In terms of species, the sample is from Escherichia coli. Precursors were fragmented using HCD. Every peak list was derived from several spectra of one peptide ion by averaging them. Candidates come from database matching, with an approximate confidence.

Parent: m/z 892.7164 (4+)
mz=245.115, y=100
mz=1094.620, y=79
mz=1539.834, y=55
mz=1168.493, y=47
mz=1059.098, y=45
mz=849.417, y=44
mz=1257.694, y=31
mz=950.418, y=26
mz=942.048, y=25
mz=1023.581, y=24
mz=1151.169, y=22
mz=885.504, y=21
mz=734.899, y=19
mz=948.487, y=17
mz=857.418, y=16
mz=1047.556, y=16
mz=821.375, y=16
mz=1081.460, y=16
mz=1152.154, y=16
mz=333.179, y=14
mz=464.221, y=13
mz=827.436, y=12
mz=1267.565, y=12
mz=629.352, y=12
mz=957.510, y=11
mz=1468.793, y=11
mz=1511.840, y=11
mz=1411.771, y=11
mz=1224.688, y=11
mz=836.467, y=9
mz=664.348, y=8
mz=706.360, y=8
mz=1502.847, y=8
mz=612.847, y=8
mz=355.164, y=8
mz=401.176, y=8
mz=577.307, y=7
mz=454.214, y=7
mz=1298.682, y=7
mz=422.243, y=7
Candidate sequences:
- IAAEEIENLLLRHPAVIYAALVSMEDELMGEK	good
Mods: none
Calculated mass: 3566.8364 Da
Backbone bonds with an ion: 14 of 31
From protein: Enterobactin synthase component E (entE, P10378)
Location: 442-473
Protein's organism: Escherichia coli
Order not shown by the fragments: I1-H13, P14-V16, D26-E27, G30-K32
Peak labels: y3 333.179; y4 464.221; y5 577.307; y7 821.375; y8 950.418; y9 1081.460; y10 1168.493; y11 1267.565; b13 1502.847; b16²⁺ 885.504; b17²⁺ 942.048; b18²⁺ 1023.581; b19²⁺ 1059.098; b20²⁺ 1094.620; b21²⁺ 1151.169; int AAEE 401.176